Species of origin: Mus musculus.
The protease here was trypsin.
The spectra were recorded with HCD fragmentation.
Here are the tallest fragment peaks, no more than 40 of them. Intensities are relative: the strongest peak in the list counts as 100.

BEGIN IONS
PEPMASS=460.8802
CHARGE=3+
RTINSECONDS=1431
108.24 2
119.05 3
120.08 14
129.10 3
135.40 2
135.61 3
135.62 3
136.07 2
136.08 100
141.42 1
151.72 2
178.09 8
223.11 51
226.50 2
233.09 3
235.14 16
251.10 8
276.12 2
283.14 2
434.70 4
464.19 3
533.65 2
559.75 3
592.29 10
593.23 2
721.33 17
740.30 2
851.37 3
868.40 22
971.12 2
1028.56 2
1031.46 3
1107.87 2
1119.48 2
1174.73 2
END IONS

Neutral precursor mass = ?
First m/z − 1.00728, then × 3: 1379.619 Da.

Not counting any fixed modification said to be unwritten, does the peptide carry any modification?
Yep: carbamidomethylation on C7.

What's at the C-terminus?
That is lysine (K).

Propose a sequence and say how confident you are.
VYSYFEC[Carbamidomethyl]REK (very high, 99%)

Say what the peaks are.
592.29	y(4)
721.33	y(5)
868.40	y(6)
434.70	y(6)^2
1031.46	y(7)
559.75	y(8)^2
129.10	y(1)-H2O
851.37	y(6)-NH3
235.14	a(2)
223.11	int. YS-CO
233.09	int. YS-H2O
251.10	int. YS
120.08	immonium F
136.08	immonium Y

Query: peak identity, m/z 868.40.
The annotation at m/z 868.40 is y(6), which stands for the last 6 residues (FECREK), charge 1+.

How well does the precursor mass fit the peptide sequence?
Expected m/z 460.8799; deviation +0.6 ppm.

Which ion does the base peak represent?
mz=136.08; ion=immonium Y; description=the immonium ion of tyrosine